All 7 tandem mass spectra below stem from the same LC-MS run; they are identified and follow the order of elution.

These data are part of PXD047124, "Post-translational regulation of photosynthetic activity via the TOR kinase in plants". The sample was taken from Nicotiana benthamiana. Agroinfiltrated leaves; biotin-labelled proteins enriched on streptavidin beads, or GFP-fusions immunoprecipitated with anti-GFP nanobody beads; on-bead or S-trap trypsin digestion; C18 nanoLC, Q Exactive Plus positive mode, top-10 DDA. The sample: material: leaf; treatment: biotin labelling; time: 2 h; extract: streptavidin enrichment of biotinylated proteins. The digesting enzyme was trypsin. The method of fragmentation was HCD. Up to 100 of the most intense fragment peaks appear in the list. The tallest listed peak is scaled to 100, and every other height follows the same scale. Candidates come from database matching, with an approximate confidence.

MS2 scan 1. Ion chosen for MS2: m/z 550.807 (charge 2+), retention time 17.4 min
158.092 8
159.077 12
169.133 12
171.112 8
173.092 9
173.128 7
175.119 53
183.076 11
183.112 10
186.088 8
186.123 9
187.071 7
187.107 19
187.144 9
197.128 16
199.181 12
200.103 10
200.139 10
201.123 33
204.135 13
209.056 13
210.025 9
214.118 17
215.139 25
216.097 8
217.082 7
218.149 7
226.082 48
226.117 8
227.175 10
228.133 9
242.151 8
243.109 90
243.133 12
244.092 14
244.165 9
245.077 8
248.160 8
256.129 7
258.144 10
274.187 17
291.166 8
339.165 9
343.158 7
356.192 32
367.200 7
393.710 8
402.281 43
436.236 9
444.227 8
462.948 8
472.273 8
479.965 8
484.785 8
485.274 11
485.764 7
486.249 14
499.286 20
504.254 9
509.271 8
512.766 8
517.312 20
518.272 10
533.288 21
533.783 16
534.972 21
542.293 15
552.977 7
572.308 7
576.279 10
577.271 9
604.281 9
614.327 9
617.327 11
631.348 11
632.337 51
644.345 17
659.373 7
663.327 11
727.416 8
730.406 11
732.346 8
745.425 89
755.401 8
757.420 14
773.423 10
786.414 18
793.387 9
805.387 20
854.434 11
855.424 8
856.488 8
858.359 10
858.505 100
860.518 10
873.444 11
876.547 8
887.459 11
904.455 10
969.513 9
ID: NQLIDDVRK
Match confidence: almost certain
Bonds covered: 5 of 8; Residues the ladder does not order: N1-Q2, V7-K9
Assignments:
* 226.082 = b2-NH3
* 243.109 = b2
* 339.165 = b3-NH3
* 356.192 = b3
* 402.281 = y3
* 484.785 = y8-H2O(2+)
* 485.274 = y8-NH3(2+)
* 517.312 = y4
* 542.293 = parent-NH3(2+)
* 614.327 = y5-H2O
* 632.337 = y5
* 727.416 = y6-H2O
* 745.425 = y6
* 858.505 = y7

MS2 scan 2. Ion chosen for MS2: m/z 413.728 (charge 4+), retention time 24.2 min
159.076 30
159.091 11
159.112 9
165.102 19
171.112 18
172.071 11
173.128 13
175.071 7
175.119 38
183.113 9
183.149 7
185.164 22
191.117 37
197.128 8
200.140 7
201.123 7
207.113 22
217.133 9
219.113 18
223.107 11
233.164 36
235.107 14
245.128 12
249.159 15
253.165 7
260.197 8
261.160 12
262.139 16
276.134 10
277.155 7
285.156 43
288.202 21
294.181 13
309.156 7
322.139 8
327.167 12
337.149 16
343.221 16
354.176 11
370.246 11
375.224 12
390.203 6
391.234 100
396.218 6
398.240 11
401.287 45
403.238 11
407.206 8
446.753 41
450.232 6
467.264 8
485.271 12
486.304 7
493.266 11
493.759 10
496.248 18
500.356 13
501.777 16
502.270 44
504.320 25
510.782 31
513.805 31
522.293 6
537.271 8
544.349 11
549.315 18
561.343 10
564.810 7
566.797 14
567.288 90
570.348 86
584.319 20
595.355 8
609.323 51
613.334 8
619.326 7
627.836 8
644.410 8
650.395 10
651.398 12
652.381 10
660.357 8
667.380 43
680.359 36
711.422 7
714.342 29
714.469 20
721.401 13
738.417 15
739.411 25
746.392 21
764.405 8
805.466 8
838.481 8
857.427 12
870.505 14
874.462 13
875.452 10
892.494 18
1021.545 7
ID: IGNLSFQSYRPNKK
Match confidence: almost certain
Bonds covered: 8 of 13; Residues the ladder does not order: I1-G2, Y9-R10, P11-K14
Assignments:
* 171.112 = b2
* 285.156 = b3
* 370.246 = a4
* 398.240 = b4
* 403.238 = y6(2+)
* 446.753 = y7(2+)
* 467.264 = b5-H2O
* 485.271 = b5
* 486.304 = y4
* 501.777 = y8-H2O(2+)
* 502.270 = y8-NH3(2+)
* 510.782 = y8(2+)
* 584.319 = y9(2+)
* 619.326 = y10-NH3(2+)
* 627.836 = y10(2+)
* 805.466 = y6
* 892.494 = y7
Likely also present: VLRPEGSVILR [z=3] - y1 175.119, y2 288.202, y3 401.287, y4 500.356, b5 595.355, y6 644.410, b6 652.381, b7 739.411, b8 838.481, y8 870.505

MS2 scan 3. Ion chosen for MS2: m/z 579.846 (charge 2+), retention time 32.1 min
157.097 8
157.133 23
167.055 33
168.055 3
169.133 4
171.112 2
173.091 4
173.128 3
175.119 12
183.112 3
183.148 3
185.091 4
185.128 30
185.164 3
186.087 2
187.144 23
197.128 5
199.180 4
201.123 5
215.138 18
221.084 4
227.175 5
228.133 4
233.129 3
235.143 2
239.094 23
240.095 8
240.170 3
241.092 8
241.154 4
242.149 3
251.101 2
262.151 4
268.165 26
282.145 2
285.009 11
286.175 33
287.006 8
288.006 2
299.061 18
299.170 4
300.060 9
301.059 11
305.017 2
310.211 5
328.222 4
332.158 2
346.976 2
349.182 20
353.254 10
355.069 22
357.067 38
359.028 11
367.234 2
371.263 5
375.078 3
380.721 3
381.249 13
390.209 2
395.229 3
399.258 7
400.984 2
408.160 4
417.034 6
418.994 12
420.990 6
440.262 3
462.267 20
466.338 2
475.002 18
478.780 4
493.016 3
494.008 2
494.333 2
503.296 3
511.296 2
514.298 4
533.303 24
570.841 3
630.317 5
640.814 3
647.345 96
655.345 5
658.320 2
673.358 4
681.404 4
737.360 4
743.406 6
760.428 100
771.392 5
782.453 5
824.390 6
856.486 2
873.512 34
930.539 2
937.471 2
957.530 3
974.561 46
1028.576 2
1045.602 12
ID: LATLLNAISSR
Match confidence: almost certain
Bonds covered: 10 of 10; Residues the ladder does not order: none
Assignments:
* 157.133 = a2
* 173.091 = int(AT)
* 173.128 = int(IS-CO)
* 175.119 = y1
* 183.112 = int(IS-H2O)
* 185.128 = b2
* 186.087 = int(NA)
* 187.144 = int(TL-CO)
* 197.128 = int(TL-H2O)
* 199.180 = int(LL-CO)
* 201.123 = int(IS)
* 215.138 = int(TL)
* 227.175 = int(LL)
* 228.133 = int(LN)
* 262.151 = y2
* 268.165 = b3-H2O
* 286.175 = b3
* 299.170 = int(LNA)
* 310.211 = int(TLL-H2O)
* 328.222 = int(TLL)
* 332.158 = y3-NH3
* 349.182 = y3
* 371.263 = a4
* 380.721 = y7(2+)
* 381.249 = b4-H2O
* 399.258 = b4
* 462.267 = y4
* 478.780 = y9-H2O(2+)
* 494.333 = b5-H2O
* 514.298 = y10-H2O(2+)
* 533.303 = y5
* 570.841 = parent-H2O(2+)
* 630.317 = y6-NH3
* 647.345 = y6
* 743.406 = y7-NH3
* 760.428 = y7
* 856.486 = y8-NH3
* 873.512 = y8
* 957.530 = y9-NH3
* 974.561 = y9
* 1028.576 = y10-NH3
* 1045.602 = y10
Likely also present: SPPLPYM(ox)LSSM(ox)LQSR [z=3] - b2 185.091, b3 282.145, y3 390.209, b4 395.229, b6 655.345, y6 737.360, y7 824.390, y8 937.471

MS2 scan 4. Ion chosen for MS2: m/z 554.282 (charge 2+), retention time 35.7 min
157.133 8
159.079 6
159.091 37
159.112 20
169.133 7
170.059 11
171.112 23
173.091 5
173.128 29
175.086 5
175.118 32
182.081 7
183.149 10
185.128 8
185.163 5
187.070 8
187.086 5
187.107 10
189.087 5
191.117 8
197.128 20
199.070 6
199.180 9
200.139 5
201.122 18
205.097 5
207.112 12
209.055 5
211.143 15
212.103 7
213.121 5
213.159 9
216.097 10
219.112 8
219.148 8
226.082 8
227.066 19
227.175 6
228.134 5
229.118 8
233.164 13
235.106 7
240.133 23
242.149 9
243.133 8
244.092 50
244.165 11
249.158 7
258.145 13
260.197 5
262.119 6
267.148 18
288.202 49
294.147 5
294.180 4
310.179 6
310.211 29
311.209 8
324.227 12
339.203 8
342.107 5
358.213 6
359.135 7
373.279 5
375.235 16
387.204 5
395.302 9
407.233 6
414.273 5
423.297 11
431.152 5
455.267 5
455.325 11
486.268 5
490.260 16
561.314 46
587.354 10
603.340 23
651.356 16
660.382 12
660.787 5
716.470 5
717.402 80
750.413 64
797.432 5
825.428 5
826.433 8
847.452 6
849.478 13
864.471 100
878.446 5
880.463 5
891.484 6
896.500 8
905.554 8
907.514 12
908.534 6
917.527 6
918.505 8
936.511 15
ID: DQFGVWSIR
Match confidence: almost certain
Bonds covered: 7 of 8; Residues the ladder does not order: D1-Q2
Assignments:
* 159.091 = imm W
* 175.118 = y1
* 216.097 = a2
* 226.082 = b2-H2O
* 227.066 = b2-NH3
* 244.092 = b2
* 288.202 = y2
* 375.235 = y3
* 387.204 = int(WSI)
* 431.152 = b4-NH3
* 486.268 = int(VWSI)
* 561.314 = y4
* 660.382 = y5
* 717.402 = y6
* 847.452 = y7-NH3
* 864.471 = y7
Likely also present: GLSVFISDIR [z=2] - b2 171.112, b3 258.145, y4 490.260, y5 603.340, y6 750.413, y7 849.478, y8 936.511

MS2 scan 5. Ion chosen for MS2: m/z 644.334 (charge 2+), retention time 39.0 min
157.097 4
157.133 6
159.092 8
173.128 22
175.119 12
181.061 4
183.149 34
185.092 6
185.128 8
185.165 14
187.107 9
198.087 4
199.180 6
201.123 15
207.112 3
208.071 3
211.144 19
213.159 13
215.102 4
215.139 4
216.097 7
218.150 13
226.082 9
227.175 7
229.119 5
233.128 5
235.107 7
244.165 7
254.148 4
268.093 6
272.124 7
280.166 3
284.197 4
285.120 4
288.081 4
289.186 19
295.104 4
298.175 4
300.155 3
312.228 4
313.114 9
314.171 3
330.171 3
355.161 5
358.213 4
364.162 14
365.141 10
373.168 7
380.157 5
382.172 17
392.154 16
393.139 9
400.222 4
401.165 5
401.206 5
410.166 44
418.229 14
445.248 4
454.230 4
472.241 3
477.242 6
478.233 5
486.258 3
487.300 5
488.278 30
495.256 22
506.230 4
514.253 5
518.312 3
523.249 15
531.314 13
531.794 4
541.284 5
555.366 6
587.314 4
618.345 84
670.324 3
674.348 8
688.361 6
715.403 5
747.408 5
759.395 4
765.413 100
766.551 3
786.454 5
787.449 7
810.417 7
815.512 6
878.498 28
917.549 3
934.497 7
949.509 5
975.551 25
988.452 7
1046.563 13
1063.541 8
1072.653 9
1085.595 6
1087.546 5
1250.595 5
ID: (pyro)-QNSPLFSLEAAK
Match confidence: almost certain
Bonds covered: 9 of 11; Residues the ladder does not order: Q1-N2, A11-K12
Assignments:
* 157.097 = int(SP-CO)
* 183.149 = int(PL-CO)
* 185.092 = int(SP)
* 198.087 = a2
* 201.123 = y2-NH3
* 207.112 = int(FS-CO)
* 208.071 = b2-H2O
* 211.144 = int(PL)
* 218.150 = y2
* 226.082 = b2
* 235.107 = int(FS)
* 272.124 = int(EAA)
* 280.166 = int(SPL-H2O)
* 285.120 = a3
* 289.186 = y3
* 295.104 = b3-H2O
* 298.175 = int(SPL)
* 313.114 = b3
* 314.171 = int(LEA)
* 358.213 = int(PLF)
* 382.172 = a4
* 392.154 = b4-H2O
* 393.139 = b4-NH3
* 400.222 = y4-H2O
* 401.206 = y4-NH3
* 410.166 = b4
* 418.229 = y4
* 488.278 = y9(2+)
* 495.256 = a5
* 523.249 = b5
* 531.314 = y5
* 531.794 = y10(2+)
* 618.345 = y6
* 670.324 = b6
* 747.408 = y7-H2O
* 765.413 = y7
* 878.498 = y8
* 975.551 = y9

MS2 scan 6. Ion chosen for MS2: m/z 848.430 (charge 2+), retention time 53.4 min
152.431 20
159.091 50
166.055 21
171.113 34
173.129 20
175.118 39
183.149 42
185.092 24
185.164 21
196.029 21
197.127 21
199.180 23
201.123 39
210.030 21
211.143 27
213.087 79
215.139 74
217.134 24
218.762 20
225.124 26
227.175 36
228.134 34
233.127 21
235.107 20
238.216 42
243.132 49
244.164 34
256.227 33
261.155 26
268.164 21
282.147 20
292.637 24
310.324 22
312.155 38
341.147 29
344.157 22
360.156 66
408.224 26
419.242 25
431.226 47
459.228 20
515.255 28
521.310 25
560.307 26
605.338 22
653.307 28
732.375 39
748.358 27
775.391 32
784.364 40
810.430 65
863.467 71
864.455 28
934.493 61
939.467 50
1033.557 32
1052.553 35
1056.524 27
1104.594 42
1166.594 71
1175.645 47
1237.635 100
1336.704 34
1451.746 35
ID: FPDVANLEFLMFPR
Match confidence: almost certain
Bonds covered: 9 of 13; Residues the ladder does not order: F1-P2, F9-M11, F12-P13
Assignments:
* 175.118 = y1
* 217.134 = a2
* 312.155 = int(PDV)
* 360.156 = b3
* 419.242 = y3
* 431.226 = a4
* 459.228 = b4
* 810.430 = y6
* 939.467 = y7
* 1052.553 = y8
* 1166.594 = y9
* 1237.635 = y10
* 1336.704 = y11
* 1451.746 = y12

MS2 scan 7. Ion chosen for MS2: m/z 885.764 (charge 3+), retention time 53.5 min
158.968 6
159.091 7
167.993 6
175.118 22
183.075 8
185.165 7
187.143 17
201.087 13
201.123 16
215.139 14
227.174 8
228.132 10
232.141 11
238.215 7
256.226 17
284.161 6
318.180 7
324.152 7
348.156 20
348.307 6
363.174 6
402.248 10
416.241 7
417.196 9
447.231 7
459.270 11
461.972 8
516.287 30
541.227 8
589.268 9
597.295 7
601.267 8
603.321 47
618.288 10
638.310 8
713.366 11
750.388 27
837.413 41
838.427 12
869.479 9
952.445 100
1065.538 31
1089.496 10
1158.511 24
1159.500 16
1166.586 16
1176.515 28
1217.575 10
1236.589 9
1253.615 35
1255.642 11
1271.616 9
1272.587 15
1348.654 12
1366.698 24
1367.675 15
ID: EAFVGNLDENSILSTLDSFSGGGIGR
Match confidence: almost certain
Bonds covered: 19 of 25; Residues the ladder does not order: E1-A2, G5-N6, L7-N10, G23-I24
Assignments:
* 175.118 = y1
* 183.075 = b2-H2O
* 187.143 = int(TL-CO)
* 201.087 = b2
* 201.123 = int(SI)
* 215.139 = int(TL)
* 227.174 = int(IL)
* 228.132 = int(NL)
* 232.141 = y2
* 318.180 = int(AFV)
* 348.156 = b3
* 402.248 = y4
* 417.196 = int(STLD)
* 447.231 = b4
* 459.270 = y5
* 516.287 = y6
* 601.267 = b6-NH3
* 603.321 = y7
* 618.288 = b6
* 713.366 = b7-H2O
* 750.388 = y8
* 837.413 = y9
* 952.445 = y10
* 1065.538 = y11
* 1089.496 = b10
* 1158.511 = b11-H2O
* 1159.500 = b11-NH3
* 1166.586 = y12
* 1176.515 = b11
* 1236.589 = y13-NH3
* 1253.615 = y13
* 1272.587 = b12-NH3
* 1366.698 = y14